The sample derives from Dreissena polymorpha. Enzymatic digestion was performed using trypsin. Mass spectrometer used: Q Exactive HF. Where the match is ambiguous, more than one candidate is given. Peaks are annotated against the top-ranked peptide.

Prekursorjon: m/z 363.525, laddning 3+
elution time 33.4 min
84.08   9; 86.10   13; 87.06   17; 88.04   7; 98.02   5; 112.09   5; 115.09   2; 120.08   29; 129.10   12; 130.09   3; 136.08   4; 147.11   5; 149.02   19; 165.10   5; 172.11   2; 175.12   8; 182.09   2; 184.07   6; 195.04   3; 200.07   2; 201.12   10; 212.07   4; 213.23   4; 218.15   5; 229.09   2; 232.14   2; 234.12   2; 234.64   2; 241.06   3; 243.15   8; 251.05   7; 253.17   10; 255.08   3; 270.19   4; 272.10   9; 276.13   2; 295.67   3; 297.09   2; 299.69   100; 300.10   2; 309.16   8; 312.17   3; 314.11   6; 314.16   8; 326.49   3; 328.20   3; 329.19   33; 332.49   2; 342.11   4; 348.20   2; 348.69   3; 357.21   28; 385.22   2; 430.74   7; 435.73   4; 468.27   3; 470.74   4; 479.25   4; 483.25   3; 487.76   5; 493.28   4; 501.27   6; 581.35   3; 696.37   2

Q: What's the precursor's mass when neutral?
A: 1087.553 Da [(m/z − 1.00728) × 3].

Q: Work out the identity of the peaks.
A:
86.10 imm. L/I
87.06 a1
88.04 imm. D
112.09 imm. R-NH3
120.08 imm. F
165.10 y3^2+
175.12 y1
212.07 b2-NH3
229.09 b2
232.14 y2
234.64 y4-NH3^2+
243.15 y4^2+
270.19 int. LR
299.69 y5^2+
312.17 y3-NH3
329.19 y3
348.20 y6-H2O^2+
348.69 y6-NH3^2+
357.21 y6^2+
385.22 int. DLR
430.74 y7^2+
468.27 y4-NH3
479.25 y8-NH3^2+
487.76 y8^2+
581.35 y5-NH3
696.37 y6-NH3

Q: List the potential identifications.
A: NNFDLRPGR, probability 0.99